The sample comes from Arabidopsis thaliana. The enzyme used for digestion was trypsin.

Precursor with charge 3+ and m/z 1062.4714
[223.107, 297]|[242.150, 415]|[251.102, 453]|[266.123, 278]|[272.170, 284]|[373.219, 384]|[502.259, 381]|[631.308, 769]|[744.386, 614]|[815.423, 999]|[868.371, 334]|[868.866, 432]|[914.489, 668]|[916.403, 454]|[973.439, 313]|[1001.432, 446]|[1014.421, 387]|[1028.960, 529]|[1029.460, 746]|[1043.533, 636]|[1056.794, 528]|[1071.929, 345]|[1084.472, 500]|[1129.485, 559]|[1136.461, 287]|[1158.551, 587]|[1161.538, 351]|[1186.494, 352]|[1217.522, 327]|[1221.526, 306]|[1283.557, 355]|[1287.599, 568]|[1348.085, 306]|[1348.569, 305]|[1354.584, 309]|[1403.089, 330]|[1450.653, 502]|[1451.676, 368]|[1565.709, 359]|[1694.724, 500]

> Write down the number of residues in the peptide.
Residues: 26.

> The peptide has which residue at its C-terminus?
Arginine [R].

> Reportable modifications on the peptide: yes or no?
No, there is none to report.

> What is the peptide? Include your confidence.
YSLQEDQHQPQHEDYEDEVAIEETPR
Certainty: 99%

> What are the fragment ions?
a2 223.107
internal LQ 242.150
b2 251.102
internal QH 266.123
y2 272.170
y3 373.219
y4 502.259
y5 631.308
y6 744.386
y7 815.423
b14++ 868.371
b14++ 13C 868.866
y8 914.489
y15++ 916.403
a8 973.439
b8 1001.432
b16++ 1014.421
y17++ 1028.960
y17++ 13C 1029.460
y9 1043.533
parent-NH3+++ 1056.794
b17++ 1071.929
y18-NH3++ 1084.472
b9 1129.485
b18++ 1136.461
y10 1158.551
y19++ 1161.538
b20++ 1221.526
y11 1287.599
b11 1354.584
y23-NH3++ 1403.089
y12 1450.653
y13 1565.709
y14 1694.724

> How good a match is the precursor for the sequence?
m/z calculated: 1062.4692. Resulting error: +2.1 ppm.

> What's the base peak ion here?
m/z 815.423: y7, the last 7 residues (AIEETPR), charge 1+.

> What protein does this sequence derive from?
Uncharacterized protein (AN1_LOCUS24596, A0A5S9YAR6), residues 190 to 215 (not unique: other genes encoding it, 3).